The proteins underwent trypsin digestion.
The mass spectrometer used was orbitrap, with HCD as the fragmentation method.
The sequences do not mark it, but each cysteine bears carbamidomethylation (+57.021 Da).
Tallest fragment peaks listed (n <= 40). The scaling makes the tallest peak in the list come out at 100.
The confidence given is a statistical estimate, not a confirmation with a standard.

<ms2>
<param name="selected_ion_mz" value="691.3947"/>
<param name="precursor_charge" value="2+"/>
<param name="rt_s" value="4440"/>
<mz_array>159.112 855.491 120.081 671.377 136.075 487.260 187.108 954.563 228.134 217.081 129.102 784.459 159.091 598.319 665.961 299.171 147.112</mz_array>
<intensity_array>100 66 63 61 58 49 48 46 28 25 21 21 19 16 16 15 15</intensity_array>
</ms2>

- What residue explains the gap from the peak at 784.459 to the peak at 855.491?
  The separation is 71.032, consistent with alanine (A) at residue mass 71.037.

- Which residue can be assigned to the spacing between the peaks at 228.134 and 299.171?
  They sit 71.037 apart, and that matches alanine (A) (residue mass 71.037).

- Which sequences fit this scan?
  1. AGVAEVALALPSAGR	99%

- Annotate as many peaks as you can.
  228.134 = b3, 299.171 = b4, 487.260 = y5, 598.319 = b7, 671.377 = y7, 784.459 = y8, 855.491 = y9, 954.563 = y10